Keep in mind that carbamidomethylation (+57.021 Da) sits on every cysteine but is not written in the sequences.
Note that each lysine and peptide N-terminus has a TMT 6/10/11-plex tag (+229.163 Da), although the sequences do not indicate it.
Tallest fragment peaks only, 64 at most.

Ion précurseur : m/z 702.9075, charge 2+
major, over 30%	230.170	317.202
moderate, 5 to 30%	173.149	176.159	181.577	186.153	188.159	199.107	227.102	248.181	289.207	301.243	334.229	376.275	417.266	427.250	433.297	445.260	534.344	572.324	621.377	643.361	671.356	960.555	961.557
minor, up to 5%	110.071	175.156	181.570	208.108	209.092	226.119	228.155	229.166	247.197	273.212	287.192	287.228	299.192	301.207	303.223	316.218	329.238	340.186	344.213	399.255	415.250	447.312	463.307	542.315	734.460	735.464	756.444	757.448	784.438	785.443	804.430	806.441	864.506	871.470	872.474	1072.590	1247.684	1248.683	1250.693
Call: SQPELSTGK - 0.99
Theoretical neutral mass: 1403.8026 Da | Matched intensity: 60% | Backbone bonds with an ion: 8 of 8 | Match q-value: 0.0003 | Protein match: PEX5-related protein (Pex5l, Q8C437)
Labelled peaks: 230.170 = intact tag; 289.207 = a1; 317.202 = b1; 340.186 = internal PEL; 376.275 = y1; 417.266 = a2; 427.250 = b2-H2O; 433.297 = y2; 445.260 = b2; 534.344 = y3; 542.315 = b3; 621.377 = y4; 643.361 = a4; 671.356 = b4; 734.460 = y5; 756.444 = a5; 784.438 = b5; 871.470 = b6; 960.555 = y7

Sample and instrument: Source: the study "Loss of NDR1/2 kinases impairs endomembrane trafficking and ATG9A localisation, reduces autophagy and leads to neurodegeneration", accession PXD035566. The sample is from Mus musculus. The digesting enzyme was trypsin. Mass spectrometer Orbitrap Eclipse, fragmentation HCD.